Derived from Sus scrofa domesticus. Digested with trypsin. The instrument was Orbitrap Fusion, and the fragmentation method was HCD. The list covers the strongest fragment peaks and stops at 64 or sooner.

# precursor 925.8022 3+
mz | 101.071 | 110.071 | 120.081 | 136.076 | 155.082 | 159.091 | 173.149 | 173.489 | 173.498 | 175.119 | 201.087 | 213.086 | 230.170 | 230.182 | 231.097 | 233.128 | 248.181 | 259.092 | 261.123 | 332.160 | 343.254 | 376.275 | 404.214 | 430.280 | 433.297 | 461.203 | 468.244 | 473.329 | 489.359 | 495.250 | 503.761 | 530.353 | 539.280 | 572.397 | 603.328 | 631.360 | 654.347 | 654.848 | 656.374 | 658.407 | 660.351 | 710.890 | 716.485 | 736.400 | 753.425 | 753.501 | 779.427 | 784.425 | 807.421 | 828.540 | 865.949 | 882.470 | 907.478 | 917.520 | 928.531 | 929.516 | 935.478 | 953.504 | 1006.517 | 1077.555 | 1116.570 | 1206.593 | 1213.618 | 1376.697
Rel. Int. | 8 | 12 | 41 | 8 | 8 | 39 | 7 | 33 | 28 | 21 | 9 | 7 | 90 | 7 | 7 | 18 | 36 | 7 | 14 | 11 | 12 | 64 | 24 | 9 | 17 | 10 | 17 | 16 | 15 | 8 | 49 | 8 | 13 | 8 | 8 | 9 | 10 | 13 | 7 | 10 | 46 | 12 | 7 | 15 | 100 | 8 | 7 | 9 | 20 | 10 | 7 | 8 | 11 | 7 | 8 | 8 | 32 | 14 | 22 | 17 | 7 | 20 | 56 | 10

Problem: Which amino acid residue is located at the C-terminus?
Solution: R (arginine).

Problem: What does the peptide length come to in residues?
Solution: A total of 25 residues.

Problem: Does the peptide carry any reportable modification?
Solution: Yes, it carries a TMT 6/10/11-plex tag on the N-terminus.

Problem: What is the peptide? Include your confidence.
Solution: {"[TMT6plex]-AAGSSGFQAAEIGWPYAEPPEALAR": "confident"}

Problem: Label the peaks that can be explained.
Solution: y1 at 175.119; y4 at 430.280; y6 at 656.374; y7 at 753.425; y8 at 882.470; y9 at 953.504; y10 at 1116.570; y11 at 1213.618; b5 at 603.328; b6 at 660.351; b7 at 807.421; b8 at 935.478; b9 at 1006.517; b10 at 1077.555; b11 at 1206.593; b13 at 1376.697; y7-NH3 at 736.400; a7 at 779.427; a8 at 907.478; internal AE at 201.087; internal PY-CO at 233.128; internal PY at 261.123; internal PYA at 332.160; internal PYAE at 461.203; Imm-Q at 101.071; Imm-F at 120.081; Imm-Y at 136.076; Imm-W at 159.091; intact tag at 230.170

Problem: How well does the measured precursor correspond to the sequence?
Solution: Theoretical m/z 925.8028; mass error -0.7 ppm.

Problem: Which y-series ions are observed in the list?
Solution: y1, y4, y6, y7, y8, y9, y10 and y11.